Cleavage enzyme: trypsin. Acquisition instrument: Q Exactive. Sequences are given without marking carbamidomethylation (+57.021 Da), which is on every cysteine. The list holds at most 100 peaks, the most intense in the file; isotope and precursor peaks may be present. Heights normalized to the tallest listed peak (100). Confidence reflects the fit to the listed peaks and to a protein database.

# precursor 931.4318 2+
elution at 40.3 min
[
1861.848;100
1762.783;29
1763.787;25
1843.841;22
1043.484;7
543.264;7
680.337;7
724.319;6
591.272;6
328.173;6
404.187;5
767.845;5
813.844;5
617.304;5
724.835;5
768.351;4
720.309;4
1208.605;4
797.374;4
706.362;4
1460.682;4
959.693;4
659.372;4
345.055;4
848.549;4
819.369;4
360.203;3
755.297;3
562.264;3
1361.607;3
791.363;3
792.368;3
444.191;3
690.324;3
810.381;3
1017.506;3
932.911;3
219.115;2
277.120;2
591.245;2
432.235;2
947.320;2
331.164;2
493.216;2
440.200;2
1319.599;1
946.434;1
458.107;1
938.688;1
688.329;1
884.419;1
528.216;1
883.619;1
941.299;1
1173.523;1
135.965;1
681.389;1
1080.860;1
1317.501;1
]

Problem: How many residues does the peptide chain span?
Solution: Residue count: 15.

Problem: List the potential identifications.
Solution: VPMSQFEPHEYLNDR [99%]

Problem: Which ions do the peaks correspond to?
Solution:
precursor: 1861.848
y14: 1762.783
y14 13C: 1763.787
y8: 1043.484
b5: 543.264
y5: 680.337
y11²⁺: 724.319
b3: 328.173
y3: 404.187
y12²⁺: 767.845
y12²⁺ 13C: 768.351
b7: 819.369
y6-H2O: 791.363
y6-H2O 13C: 792.368
int(PMSQ): 444.191
b6: 690.324
y10: 1319.599
y7: 946.434